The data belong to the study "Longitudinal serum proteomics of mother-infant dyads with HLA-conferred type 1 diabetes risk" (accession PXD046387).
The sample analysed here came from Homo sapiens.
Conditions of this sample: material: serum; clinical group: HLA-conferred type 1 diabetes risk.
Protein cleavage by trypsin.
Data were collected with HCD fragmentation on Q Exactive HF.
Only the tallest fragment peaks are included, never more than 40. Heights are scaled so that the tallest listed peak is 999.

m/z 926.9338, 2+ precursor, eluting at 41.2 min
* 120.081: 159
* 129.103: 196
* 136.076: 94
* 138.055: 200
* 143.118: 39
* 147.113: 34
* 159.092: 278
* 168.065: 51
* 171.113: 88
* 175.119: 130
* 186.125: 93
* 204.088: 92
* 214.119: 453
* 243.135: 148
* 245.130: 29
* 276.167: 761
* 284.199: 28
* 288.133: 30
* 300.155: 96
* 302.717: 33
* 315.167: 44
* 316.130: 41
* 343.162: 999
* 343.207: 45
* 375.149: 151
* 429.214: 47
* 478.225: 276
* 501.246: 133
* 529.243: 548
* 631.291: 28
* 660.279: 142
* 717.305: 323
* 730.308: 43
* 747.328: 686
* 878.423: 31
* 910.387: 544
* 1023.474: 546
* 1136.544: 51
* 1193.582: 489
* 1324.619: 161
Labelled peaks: [(136.08, "imm Y"), (143.12, "int. GI-28"), (159.09, "imm W"), (171.11, "int. GI"), (175.12, "y1"), (186.13, "a2"), (214.12, "b2"), (243.14, "int. LE"), (276.17, "y2"), (284.20, "int. GII"), (288.13, "int. EW-28"), (315.17, "a3"), (316.13, "int. EW"), (343.16, "b3"), (375.15, "int. WMG"), (429.21, "int. LEW"), (478.23, "y4"), (501.25, "a4"), (529.24, "b4"), (660.28, "b5"), (717.31, "b6"), (730.31, "y7-17"), (747.33, "y7"), (910.39, "y8"), (1023.47, "y9"), (1193.58, "y11"), (1324.62, "y12")]
Potential peptides:
  [+43.0058]-GLEWMGIIYPGDSDTR	90%
Mods: carbamylation on the N-terminus; Calculated mass: 1851.8461 Da; Precursor error: +3.7 ppm; Cleavages seen: 11 of 15; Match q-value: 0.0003; From protein: Immunoglobulin heavy variable 5-51 (IGHV5-51, A0A0C4DH38); Species: Homo sapiens